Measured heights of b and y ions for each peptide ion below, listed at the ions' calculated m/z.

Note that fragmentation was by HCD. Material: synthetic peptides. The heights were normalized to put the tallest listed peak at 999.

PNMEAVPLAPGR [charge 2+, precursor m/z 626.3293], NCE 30
175.119 78 (y1),
212.103 291 (b2),
232.140 11 (y2),
329.193 156 (y3),
343.143 106 (b3),
400.230 37 (y4),
472.186 125 (b4),
513.314 13 (y5),
543.223 222 (b5),
610.367 999 (y6),
642.292 99 (b6),
709.436 192 (y7),
780.473 288 (y8),
852.428 44 (b8),
909.515 203 (y9),
1040.556 228 (y10),
1077.540 24 (b11),
1154.599 90 (y11)

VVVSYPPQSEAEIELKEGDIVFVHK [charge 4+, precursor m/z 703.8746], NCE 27
147.113 8 (y1),
199.144 149 (b2),
284.172 31 (y2),
298.213 24 (b3),
530.309 39 (y4),
548.308 9 (b5),
576.317 8 (y15+++),
586.327 7 (y10++),
642.869 27 (y11++),
707.390 27 (y12++),
723.379 63 (y19+++),
742.461 16 (y6),
755.730 999 (y20+++),
763.932 9 (y13++),
810.085 109 (y21+++),
828.454 21 (y14++),
863.972 41 (y15++),
914.509 23 (y8),
928.494 32 (y16++),
972.010 69 (y17++),
1043.552 24 (y9),
1084.565 116 (y19++),
1133.092 159 (y20++),
1214.623 8 (y21++)

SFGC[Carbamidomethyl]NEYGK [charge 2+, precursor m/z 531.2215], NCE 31
147.113 40 (y1),
204.134 99 (y2),
235.108 164 (b2),
292.129 26 (b3),
367.198 130 (y3),
385.661 16 (y6++),
414.171 12 (y7++),
452.160 3 (b4),
487.705 85 (y8++),
496.240 34 (y4),
566.203 2 (b5),
610.283 103 (y5),
695.245 6 (b6),
770.314 99 (y6),
827.335 999 (y7),
858.309 2 (b7),
974.404 17 (y8)

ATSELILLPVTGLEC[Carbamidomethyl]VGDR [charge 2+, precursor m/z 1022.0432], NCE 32
173.092 10 (b2),
175.119 46 (y1),
347.167 11 (y3),
389.167 41 (b4),
502.251 107 (b5),
601.795 12 (y11++),
606.266 34 (y5),
615.335 126 (b6),
728.419 105 (b7),
841.503 13 (b8),
905.415 40 (y8),
1006.462 44 (y9),
1202.583 999 (y11),
1315.667 180 (y12),
1428.752 183 (y13),
1541.836 54 (y14)

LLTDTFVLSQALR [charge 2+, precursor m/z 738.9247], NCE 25
175.119 156 (y1),
227.175 587 (b2),
288.203 111 (y2),
328.223 158 (b3),
359.240 160 (y3),
443.250 134 (b4),
467.279 8 (y8++),
487.299 204 (y4),
517.803 22 (y9++),
544.298 157 (b5),
574.331 819 (y5),
625.841 119 (y11++),
682.383 45 (y12++),
687.415 999 (y6),
691.366 160 (b6),
786.483 842 (y7),
790.435 224 (b7),
903.519 82 (b8),
933.552 635 (y8),
990.551 27 (b9),
1034.599 304 (y9),
1118.609 19 (b10),
1149.626 336 (y10),
1189.646 38 (b11),
1250.674 912 (y11),
1302.730 16 (b12),
1363.758 28 (y12)

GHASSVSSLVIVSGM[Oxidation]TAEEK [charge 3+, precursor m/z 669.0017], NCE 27
147.113 206 (y1),
276.155 92 (y2),
405.198 126 (y3),
413.706 347 (b9++),
463.241 692 (b10++),
484.224 107 (y9++),
519.783 345 (b11++),
539.257 76 (b6),
540.766 104 (y10++),
569.317 166 (b12++),
713.321 189 (b8),
781.340 538 (y7),
826.405 499 (b9),
868.372 968 (y8),
925.474 999 (b10),
967.440 678 (y9),
1038.558 356 (b11),
1080.524 312 (y10)

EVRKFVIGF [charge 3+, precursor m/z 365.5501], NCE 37
166.086 999 (y1),
223.108 188 (y2),
330.695 35 (b5++),
385.219 137 (b3),
513.314 143 (b4),
660.383 101 (b5)